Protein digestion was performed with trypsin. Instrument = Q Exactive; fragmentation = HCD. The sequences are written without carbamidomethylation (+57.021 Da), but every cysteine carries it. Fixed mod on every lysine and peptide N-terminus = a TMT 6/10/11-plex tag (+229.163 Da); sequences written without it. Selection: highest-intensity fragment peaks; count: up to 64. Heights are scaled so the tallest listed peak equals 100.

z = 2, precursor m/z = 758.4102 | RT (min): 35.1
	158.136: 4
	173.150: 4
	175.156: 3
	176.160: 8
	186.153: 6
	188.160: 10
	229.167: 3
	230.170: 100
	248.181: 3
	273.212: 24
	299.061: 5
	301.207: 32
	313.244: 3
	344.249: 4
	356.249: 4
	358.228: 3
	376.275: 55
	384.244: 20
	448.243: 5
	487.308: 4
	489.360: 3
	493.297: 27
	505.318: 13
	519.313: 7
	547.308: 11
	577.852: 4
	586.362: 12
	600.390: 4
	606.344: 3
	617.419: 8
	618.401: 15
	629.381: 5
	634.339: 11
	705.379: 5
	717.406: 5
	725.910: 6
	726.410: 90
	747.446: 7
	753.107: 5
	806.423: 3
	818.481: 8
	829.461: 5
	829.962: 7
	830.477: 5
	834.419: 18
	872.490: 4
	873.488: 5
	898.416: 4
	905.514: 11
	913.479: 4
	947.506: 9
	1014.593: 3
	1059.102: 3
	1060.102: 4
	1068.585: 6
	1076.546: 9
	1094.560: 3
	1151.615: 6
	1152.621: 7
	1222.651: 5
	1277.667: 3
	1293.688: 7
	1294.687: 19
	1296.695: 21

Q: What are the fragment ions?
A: {"y1": 376.28, "y2": 505.32, "y3": 618.40, "y4": 747.45, "y5": 818.48, "y6": 905.51, "y7": 1068.59, "b1": 301.21, "b2": 448.24, "b6": 898.42, "y2-H2O": 487.31, "y3-H2O": 600.39, "y8-CH4SO": 1151.62, "b2-CH4SO": 384.24, "b3-CH4SO": 547.31, "b4-CH4SO": 634.34, "b5-CH4SO": 705.38, "b6-CH4SO": 834.42, "b7-CH4SO": 947.51, "b8-CH4SO": 1076.55, "a1": 273.21, "parent-CH4SO^2": 726.41, "whole tag": 230.17, "y8-CH4SO 13C": 1152.62}

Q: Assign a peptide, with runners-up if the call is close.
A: AM(ox)YSAELEK (99%)

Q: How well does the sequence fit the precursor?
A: Calc. m/z 758.4101, error +0.1 ppm.

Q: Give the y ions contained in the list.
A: y1, y2, y3, y4, y5, y6 and y7.

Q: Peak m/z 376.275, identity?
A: The ion observed at m/z 376.275 is y1. It represents the last residue (K), charge 1+.